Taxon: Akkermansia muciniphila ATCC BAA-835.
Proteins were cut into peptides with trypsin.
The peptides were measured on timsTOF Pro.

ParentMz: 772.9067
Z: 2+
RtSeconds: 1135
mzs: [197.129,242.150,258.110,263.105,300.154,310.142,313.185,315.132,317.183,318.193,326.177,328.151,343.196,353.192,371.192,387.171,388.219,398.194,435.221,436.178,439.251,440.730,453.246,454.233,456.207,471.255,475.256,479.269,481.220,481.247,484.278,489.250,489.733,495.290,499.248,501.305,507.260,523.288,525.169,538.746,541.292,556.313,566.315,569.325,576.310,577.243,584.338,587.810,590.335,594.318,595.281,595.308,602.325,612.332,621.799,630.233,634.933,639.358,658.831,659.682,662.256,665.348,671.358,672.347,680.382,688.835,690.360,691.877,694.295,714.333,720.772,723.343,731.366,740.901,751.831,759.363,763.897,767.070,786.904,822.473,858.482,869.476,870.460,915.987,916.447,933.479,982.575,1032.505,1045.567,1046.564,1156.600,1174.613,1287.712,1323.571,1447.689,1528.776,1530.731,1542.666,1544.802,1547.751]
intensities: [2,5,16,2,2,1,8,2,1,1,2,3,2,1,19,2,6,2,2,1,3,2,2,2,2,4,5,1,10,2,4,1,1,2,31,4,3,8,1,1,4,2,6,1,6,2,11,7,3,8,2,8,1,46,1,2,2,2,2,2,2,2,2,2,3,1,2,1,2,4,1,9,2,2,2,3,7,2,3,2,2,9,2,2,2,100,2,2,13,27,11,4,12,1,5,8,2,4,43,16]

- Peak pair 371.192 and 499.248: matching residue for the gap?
  The observed gap, 128.056, agrees with the residue mass of glutamine (Q), 128.059.

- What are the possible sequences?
  ADALQLPLM[Oxidation]TSVNR
Est. probability: 0.99
Alternatives: none

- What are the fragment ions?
  * 475.256 = y4
* 576.310 = y5 +T
* 723.343 = y6 +M[Oxidation]
* 933.479 = y8 +PL
* 1046.564 = y9 +L
* 1174.613 = y10 +Q
* 587.810 = y10^2
* 1287.712 = y11 +L
* 258.110 = b3 +ADA
* 371.192 = b4 +L
* 499.248 = b5 +Q
* 612.332 = b6 +L
* 822.473 = b8 +PL
* 869.476 = y8-CH4SO
* 916.447 = y8-NH3
* 1156.600 = y10-H2O
* 671.358 = y12-NH3^2
* 481.247 = b5-H2O
* 594.318 = b6-H2O
* 595.308 = b6-NH3
* 343.196 = a4
* 471.255 = a5
* 584.338 = a6
* 763.897 = prec-H2O^2
* 1544.802 = prec
* 242.150 = internal-LQ
* 300.154 = internal-DAL
* 313.185 = internal-ALQ

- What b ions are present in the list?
  b3, b4, b5, b6 and b8.

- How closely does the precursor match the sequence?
  Calculation gives m/z 772.9087, hence an error of -2.6 ppm.